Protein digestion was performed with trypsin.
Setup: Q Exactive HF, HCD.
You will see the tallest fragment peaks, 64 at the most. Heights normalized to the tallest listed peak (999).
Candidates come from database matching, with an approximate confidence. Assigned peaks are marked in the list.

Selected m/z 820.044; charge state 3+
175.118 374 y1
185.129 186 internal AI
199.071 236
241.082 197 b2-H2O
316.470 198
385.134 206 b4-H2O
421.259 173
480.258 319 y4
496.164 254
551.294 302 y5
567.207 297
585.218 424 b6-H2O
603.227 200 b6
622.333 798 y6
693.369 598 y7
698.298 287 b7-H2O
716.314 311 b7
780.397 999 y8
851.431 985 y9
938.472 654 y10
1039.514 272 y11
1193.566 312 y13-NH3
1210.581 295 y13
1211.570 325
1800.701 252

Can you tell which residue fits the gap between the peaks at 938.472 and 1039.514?
The spacing of 101.042 matches threonine (T), whose residue mass is 101.048.

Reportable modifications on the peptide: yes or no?
Yes (carbamidomethylation on C9).

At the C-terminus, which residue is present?
Arginine, R.

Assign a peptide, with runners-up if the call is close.
EEGSEAIIC(+57.02)ASTGNTSASAAAYAAR (high)

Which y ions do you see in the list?
y1, y4, y5, y6, y7, y8, y9, y10, y11 and y13.

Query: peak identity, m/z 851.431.
The identity of the m/z 851.431 peak is y9: the last 9 residues (ASAAAYAAR), charge 1+.